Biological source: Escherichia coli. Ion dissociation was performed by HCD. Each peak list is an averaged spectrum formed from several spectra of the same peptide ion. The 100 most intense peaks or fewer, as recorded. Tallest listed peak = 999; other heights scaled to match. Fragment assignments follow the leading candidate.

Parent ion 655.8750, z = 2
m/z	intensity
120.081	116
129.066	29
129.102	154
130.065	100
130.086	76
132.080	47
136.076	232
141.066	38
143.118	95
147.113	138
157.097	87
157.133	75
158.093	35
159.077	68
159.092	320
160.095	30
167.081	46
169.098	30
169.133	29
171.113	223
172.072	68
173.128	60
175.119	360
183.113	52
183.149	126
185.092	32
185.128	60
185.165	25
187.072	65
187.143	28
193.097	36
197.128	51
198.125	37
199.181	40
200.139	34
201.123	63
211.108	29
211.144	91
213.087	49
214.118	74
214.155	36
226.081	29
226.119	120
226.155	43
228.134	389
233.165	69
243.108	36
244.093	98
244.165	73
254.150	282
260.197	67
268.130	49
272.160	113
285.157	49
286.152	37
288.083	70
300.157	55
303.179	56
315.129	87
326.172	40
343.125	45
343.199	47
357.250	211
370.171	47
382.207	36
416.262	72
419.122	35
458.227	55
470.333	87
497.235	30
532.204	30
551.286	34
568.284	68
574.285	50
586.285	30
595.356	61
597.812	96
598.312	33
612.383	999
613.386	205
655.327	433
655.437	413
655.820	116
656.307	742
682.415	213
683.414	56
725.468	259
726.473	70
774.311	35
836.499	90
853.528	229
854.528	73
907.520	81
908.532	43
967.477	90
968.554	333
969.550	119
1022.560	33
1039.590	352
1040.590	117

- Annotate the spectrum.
  175.119 y1 +R
303.179 y2 +Q
416.262 y3 +L
612.383 y5 +PV
725.468 y6 +L
853.528 y7 +Q
968.554 y8 +D
1039.590 y9 +A
159.077 b2 +AS
272.160 b3 +I
343.199 b4 +A
458.227 b5 +D
586.285 b6 +Q
158.093 y1-NH3
286.152 y2-NH3
595.356 y5-NH3
836.499 y7-NH3
1022.560 y9-NH3
141.066 b2-H2O
254.150 b3-H2O
244.165 a3
157.133 IA-CO internal
169.133 PV-CO internal
173.128 SI-CO internal
183.113 SI-H2O internal
183.149 LP-CO internal
185.128 IA internal
187.072 AD internal
197.128 PV internal
201.123 SI internal
211.144 LP internal
244.093 DQ internal
300.157 IAD internal
315.129 ADQ internal
613.386 y5 iso1
726.473 y6 iso1
854.528 y7 iso1
969.550 y8 iso1
1040.590 y9 iso1

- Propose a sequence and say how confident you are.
  ASIADQLPVLQR
Posterior probability: 0.99
Alternatives: none

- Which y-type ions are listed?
  y1, y2, y3, y5, y6, y7, y8 and y9.

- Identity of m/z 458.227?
  m/z 458.227 is b5: the first 5 residues (ASIAD), charge 1+.